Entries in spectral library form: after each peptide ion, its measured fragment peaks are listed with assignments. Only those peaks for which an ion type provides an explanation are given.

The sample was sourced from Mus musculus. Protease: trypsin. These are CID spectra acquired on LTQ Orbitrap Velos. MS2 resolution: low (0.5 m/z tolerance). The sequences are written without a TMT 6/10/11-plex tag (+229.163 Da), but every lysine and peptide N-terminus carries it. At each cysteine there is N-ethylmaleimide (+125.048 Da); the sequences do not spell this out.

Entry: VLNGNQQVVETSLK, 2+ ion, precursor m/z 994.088
(301.3) 117 "a_1"
(329.2) 224 "b_1"
(376.2) 375 "y_1"
(442.4) 282 "b_2"
(489.4) 244 "y_2"
(556.4) 305 "b_3"
(557.3) 106 "b_3 iso1"
(576.4) 345 "y_3"
(613.4) 121 "b_4"
(677.4) 806 "y_4"
(678.5) 123 "y_4 iso1"
(727.4) 215 "b_5"
(806.5) 821 "y_5"
(807.5) 149 "y_5 iso1"
(855.5) 323 "b_6"
(905.5) 999 "y_6"
(906.5) 230 "y_6 iso1"
(983.4) 297 "b_7"
(984.9) 557 "precursor-H2O 2+"
(1004.5) 384 "y_7"
(1005.7) 107 "y_7 iso1"
(1082.5) 806 "b_8"
(1083.6) 154 "b_8 iso1"
(1115.7) 179 "y_8-NH3"
(1132.6) 365 "y_8"
(1133.6) 120 "y_8 iso1"
(1181.6) 674 "b_9"
(1182.7) 188 "b_9 iso1"
(1260.6) 183 "y_9"
(1293.6) 114 "b_10-NH3"
(1310.7) 687 "b_10"
(1311.7) 175 "b_10 iso1"
(1374.7) 107 "y_10"
(1411.8) 315 "b_11"
(1431.8) 500 "y_11"
(1432.7) 143 "y_11 iso1"
(1498.8) 202 "b_12"
(1545.7) 564 "y_12"
(1546.9) 149 "y_12 iso1"
(1593.8) 288 "b_13-H2O"
(1611.8) 143 "b_13"
(1658.9) 576 "y_13"
(1659.9) 145 "y_13 iso1"
ID confidence: 99%

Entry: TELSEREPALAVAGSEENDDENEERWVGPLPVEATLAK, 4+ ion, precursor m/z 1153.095
(560.3) 241 "y_3"
(661.5) 236 "y_4"
(935.9) 275 "b_16 2+"
(948.3) 338 "y_15 2+"
(1063.1) 380 "b_26 3+"
(1096.2) 999 "b_27 3+"
(1172.0) 433 "b_20 2+"
(1192.1) 455 "y_19 2+"
(1250.5) 567 "b_32 3+"
(1293.9) 726 "b_22 2+"
(1306.3) 330 "y_21 2+"
(1324.6) 235 "y_11"
(1325.6) 246 "y_11 iso1"
(1427.4) 250 "y_37 3+"
(1479.2) 381 "y_24 2+"
(1507.6) 409 "y_25 2+"
(1542.9) 256 "y_26 2+"
(1643.6) 437 "b_27 2+"
(1768.8) 209 "y_31 2+"
ID confidence: 99%

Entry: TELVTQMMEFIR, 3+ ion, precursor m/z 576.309
(435.3) 300 "y_3"
(442.3) 426 "b_2-H2O or b_6-H2O 2+"
(451.3) 341 "b_6 2+"
(516.8) 656 "b_7 2+"
(528.4) 612 "y_8 2+"
(564.4) 987 "y_4"
(646.9) 450 "b_9 2+"
(672.4) 918 "b_4"
(695.4) 999 "y_5"
(696.3) 216 "y_5 iso1"
(720.4) 606 "b_10 2+"
(777.0) 797 "b_11 2+"
(826.3) 491 "y_6"
(901.5) 492 "b_6"
ID confidence: 98%

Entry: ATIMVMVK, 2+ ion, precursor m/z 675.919
(301.3) 264 "b_1"
(376.3) 644 "y_1"
(402.2) 464 "b_2"
(475.3) 606 "y_2"
(476.3) 111 "y_2 iso1"
(487.4) 169 "a_3"
(497.4) 148 "b_3-H2O"
(515.4) 571 "b_3"
(606.4) 827 "y_3"
(646.4) 691 "b_4"
(647.3) 125 "b_4 iso1"
(666.9) 447 "precursor-H2O 2+"
(705.5) 638 "y_4"
(706.4) 138 "y_4 iso1"
(717.4) 164 "a_5"
(745.4) 771 "b_5"
(746.5) 161 "b_5 iso1"
(836.5) 999 "y_5"
(837.5) 148 "y_5 iso1"
(876.4) 687 "b_6"
(949.5) 516 "y_6"
(975.5) 462 "b_7"
(1050.5) 536 "y_7"
ID confidence: 99%

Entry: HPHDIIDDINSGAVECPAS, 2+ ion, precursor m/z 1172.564
(367.2) 92 "b_1"
(502.2) 139 "y_4"
(700.6) 84 "b_10 2+"
(716.5) 197 "b_4"
(717.4) 105 "b_4 iso1"
(735.0) 69 "b_11-H2O 2+"
(807.9) 181 "b_13 2+"
(829.4) 147 "b_5"
(830.4) 97 "b_5 iso1"
(857.8) 554 "b_14 2+"
(921.9) 221 "b_15 2+"
(942.6) 126 "b_6"
(1036.4) 999 "b_16 2+"
(1057.5) 352 "b_7"
(1120.5) 990 "b_18 2+"
(1155.5) 105 "y_11-NH3 or b_8-NH3"
(1285.6) 233 "b_9"
(1399.6) 174 "b_10"
(1469.7) 154 "b_11-NH3"
(1614.7) 192 "b_13"
(1713.8) 159 "b_14"
(1842.7) 119 "b_15"
ID confidence: 99%